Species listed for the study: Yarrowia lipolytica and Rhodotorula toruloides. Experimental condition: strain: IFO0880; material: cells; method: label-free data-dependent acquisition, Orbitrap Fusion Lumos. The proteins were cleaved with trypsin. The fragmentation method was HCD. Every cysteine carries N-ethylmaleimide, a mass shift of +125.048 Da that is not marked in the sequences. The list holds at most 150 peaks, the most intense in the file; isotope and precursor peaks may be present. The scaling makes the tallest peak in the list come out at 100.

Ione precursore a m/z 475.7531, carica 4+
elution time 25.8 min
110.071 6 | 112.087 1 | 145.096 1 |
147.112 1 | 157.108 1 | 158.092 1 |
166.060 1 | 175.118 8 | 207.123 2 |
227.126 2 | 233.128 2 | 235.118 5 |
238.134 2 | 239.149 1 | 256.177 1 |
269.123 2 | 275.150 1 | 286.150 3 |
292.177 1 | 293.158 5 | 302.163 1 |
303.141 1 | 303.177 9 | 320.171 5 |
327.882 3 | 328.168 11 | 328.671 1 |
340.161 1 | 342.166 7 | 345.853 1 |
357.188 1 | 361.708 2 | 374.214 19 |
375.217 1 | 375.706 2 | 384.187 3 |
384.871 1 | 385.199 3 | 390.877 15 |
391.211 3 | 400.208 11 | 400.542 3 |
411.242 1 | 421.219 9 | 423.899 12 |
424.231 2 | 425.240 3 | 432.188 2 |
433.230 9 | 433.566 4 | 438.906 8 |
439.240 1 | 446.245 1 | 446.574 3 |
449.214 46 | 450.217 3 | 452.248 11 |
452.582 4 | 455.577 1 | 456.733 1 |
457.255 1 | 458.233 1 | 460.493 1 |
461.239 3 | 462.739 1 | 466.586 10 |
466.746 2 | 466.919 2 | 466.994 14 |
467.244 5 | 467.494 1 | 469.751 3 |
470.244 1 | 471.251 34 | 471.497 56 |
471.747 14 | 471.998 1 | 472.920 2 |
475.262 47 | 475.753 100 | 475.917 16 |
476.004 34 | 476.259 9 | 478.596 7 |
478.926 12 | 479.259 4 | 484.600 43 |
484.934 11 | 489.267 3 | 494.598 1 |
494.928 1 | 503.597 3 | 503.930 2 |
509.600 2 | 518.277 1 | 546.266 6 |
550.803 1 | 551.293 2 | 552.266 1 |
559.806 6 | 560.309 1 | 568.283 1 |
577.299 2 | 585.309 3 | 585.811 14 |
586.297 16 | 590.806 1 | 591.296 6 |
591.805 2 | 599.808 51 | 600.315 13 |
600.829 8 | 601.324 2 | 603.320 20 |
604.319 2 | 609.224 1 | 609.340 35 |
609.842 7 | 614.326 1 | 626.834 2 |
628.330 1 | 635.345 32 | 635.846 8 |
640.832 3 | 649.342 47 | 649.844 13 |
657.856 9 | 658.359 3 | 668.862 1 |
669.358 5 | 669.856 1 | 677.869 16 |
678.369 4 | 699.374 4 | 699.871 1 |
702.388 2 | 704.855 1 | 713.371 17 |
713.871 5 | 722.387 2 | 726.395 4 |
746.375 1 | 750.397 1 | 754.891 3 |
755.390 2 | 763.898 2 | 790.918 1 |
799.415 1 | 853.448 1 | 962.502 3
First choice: RYEPHVRPYVQTAQR
ID confidence: almost certain
Competing matches: nothing close
Theoretical neutral mass: 1898.9864 Da | Precursor error: -1.6 ppm | Intensity explained: 72% | Bond coverage: 13 of 14 | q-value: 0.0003 | Observed mass: 1898.983 Da
Identified fragments:
  110.071 imm(H)
  112.087 imm(R-NH3)
  157.108 y1-H2O
  158.092 y1-NH3
  175.118 y1
  207.123 internal PH-CO
  235.118 internal PH
  238.134 y4²⁺
  256.177 internal VR
  286.150 y2-NH3
  292.177 a2
  293.158 y5-H2O²⁺
  302.163 y5²⁺
  303.141 b2-NH3
  303.177 y2
  320.171 b2
  342.166 b5²⁺
  345.853 b8³⁺
  357.188 y3-NH3
  374.214 y3
  375.217 y3 isotope
  400.208 b9³⁺
  400.542 b9³⁺ isotope
  421.219 a3
  432.188 b3-NH3
  433.230 y7²⁺
  449.214 b3
  450.217 b3 isotope
  452.248 y11³⁺
  452.582 y11³⁺ isotope
  457.255 y4-H2O
  458.233 y4-NH3
  461.239 b7-NH3²⁺
  469.751 b7²⁺
  471.251 p-H2O⁴⁺
  471.497 p-NH3⁴⁺
  471.747 p-NH3⁴⁺ isotope
  471.998 p-NH3⁴⁺ 2nd isotope
  475.753 p⁴⁺
  476.004 p⁴⁺ isotope
  476.259 p⁴⁺ 2nd isotope
  484.600 y12³⁺
  484.934 y12³⁺ isotope
  509.600 b12³⁺
  518.277 b8²⁺
  546.266 b4
  550.803 y9-H2O²⁺
  551.293 y9-NH3²⁺
  559.806 y9²⁺
  560.309 y9²⁺ isotope
  585.309 y5-H2O
  586.297 y5-NH3
  590.806 b9-H2O²⁺
  591.296 b9-NH3²⁺
  599.808 b9²⁺
  600.315 b9²⁺ isotope
  600.829 y10-NH3²⁺
  603.320 y5
  604.319 y5 isotope
  609.340 y10²⁺
  609.842 y10²⁺ isotope
  640.832 b10-NH3²⁺
  649.342 b10²⁺
  649.844 b10²⁺ isotope
  668.862 y11-H2O²⁺
  669.358 y11-NH3²⁺
  669.856 y11-NH3²⁺ isotope
  677.869 y11²⁺
  678.369 y11²⁺ isotope
  702.388 y6
  704.855 b11-NH3²⁺
  713.371 b11²⁺
  713.871 b11²⁺ isotope
  726.395 y12²⁺
  754.891 b12-H2O²⁺
  755.390 b12-H2O²⁺ isotope
  763.898 b12²⁺
  790.918 y13²⁺
  799.415 b13²⁺
  962.502 y8